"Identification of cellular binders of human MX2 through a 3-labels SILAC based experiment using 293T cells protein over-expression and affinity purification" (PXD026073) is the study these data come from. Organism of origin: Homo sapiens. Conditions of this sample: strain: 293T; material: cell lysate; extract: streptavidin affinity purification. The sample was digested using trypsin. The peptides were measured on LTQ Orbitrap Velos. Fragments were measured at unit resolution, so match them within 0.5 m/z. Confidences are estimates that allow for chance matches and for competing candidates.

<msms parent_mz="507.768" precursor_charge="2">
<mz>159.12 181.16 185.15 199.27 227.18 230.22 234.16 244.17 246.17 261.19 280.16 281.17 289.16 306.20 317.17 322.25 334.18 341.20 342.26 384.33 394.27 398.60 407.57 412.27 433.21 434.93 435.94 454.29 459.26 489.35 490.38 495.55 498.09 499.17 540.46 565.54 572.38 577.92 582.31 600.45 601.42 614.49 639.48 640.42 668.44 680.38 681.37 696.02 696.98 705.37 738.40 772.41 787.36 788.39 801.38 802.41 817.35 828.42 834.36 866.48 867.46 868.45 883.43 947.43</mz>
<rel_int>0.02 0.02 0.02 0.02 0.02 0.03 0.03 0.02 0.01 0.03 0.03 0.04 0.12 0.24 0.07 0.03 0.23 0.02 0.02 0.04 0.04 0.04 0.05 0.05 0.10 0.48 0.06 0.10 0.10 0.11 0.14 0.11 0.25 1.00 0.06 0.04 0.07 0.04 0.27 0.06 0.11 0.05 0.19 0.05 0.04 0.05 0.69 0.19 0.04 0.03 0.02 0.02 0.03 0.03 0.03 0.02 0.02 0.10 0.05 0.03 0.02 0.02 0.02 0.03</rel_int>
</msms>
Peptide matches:
- WFVQC[+57.0215]LR[+6.0201] (very high)
Molecular formula: C41[13C]6H69N13O10S | Calculated mass: 1013.5212 Da | Bond coverage: 5 of 6 | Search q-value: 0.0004 | From protein: Nucleoporin NUP188 (NUP188, Q5SRE5) | Residues whose order the peaks leave open: C5-L6
Peak assignments: 181.16 -> y1 | 306.20 -> a2 | 334.18 -> b2 | 341.20 -> y5^2 | 433.21 -> b3 | 454.29 -> y3 | 499.17 -> parent-H2O^2 | 582.31 -> y4 | 681.37 -> y5 | 817.35 -> b6-NH3 | 828.42 -> y6 | 834.36 -> b6